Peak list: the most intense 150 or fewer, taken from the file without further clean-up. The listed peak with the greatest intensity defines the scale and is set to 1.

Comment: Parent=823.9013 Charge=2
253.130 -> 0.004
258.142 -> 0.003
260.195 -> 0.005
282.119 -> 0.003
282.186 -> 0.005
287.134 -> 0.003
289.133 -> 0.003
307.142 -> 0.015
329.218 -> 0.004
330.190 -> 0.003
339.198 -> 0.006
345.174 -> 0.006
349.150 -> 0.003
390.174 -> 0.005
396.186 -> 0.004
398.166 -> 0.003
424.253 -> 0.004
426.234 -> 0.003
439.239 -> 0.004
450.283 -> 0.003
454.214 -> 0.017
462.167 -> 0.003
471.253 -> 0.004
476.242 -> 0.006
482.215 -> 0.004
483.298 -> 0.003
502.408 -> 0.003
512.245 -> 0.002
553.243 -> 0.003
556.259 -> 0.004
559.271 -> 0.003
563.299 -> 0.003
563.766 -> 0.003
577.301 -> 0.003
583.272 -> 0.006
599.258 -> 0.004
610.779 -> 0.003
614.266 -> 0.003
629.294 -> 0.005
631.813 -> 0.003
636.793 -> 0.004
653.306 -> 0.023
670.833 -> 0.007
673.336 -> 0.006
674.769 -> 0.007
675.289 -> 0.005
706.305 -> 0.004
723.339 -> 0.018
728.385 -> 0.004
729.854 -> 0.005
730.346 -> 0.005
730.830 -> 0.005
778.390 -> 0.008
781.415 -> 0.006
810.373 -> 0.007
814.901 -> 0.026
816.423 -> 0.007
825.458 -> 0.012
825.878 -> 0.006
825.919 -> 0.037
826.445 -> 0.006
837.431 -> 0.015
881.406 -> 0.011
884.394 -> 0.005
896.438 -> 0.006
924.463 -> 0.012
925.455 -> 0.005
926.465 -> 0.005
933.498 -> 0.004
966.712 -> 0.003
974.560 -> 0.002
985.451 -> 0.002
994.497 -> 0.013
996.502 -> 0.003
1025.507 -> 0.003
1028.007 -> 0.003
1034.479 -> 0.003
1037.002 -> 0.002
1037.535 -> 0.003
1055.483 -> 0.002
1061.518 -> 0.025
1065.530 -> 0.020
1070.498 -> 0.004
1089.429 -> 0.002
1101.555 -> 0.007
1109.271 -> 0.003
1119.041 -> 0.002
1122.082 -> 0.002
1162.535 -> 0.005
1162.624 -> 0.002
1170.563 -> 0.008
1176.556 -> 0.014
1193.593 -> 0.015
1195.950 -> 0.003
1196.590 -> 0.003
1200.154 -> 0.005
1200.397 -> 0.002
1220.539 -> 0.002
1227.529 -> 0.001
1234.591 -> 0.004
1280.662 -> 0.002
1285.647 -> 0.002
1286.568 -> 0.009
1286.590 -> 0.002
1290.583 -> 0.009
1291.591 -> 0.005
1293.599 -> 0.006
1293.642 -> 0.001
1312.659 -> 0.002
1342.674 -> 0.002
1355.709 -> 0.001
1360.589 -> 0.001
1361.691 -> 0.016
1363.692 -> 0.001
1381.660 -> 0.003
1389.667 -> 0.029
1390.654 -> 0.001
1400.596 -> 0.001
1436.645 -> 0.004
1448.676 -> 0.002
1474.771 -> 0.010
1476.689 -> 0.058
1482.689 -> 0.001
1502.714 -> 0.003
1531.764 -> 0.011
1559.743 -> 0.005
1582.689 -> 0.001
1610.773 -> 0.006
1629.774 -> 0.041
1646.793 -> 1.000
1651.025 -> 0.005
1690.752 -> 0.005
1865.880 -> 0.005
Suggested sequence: AVSVNDHSALAQFC(cam)K - 99%
Mods: carbamidomethylation on C14; Formula: C70H111N21O23S; Calculated mass: 1645.7882 Da; Precursor error: -0.1 ppm; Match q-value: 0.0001; From protein: Trifunctional purine biosynthetic protein adenosine-3 (Gart, Q64737); Location: 49-63; Peptide ends: one end was not made by the enzyme
Labelled peaks:
258.142 b3
289.133 y2-H2O
307.142 y2
339.198 b4-H2O
454.214 y3
471.253 b5
636.793 y11-H2O 2+
653.306 y5
670.833 b13 2+
706.305 b7-NH3
723.339 b7
729.854 y13-H2O 2+
730.346 y13-NH3 2+
810.373 b8
814.901 prec-H2O 2+
837.431 y7
881.406 b9
924.463 y8
994.497 b10
1037.535 a11
1061.518 y9
1065.530 b11
1176.556 y10
1193.593 b12
1290.583 y11
1291.591 y11 13C
1389.667 y12
1476.689 y13
1482.689 b14-H2O
1646.793 prec

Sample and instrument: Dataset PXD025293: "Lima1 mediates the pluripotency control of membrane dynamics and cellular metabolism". This one is from Mus musculus. Sample details: treatment: proximity-dependent biotinylation of Lima1 interactors; extract: anti-biotin antibody enrichment of biotinylated peptides. Digest: trypsin. The instrument used was timsTOF Pro. Fragments with a clear isotope pattern were recalculated as singly charged ions.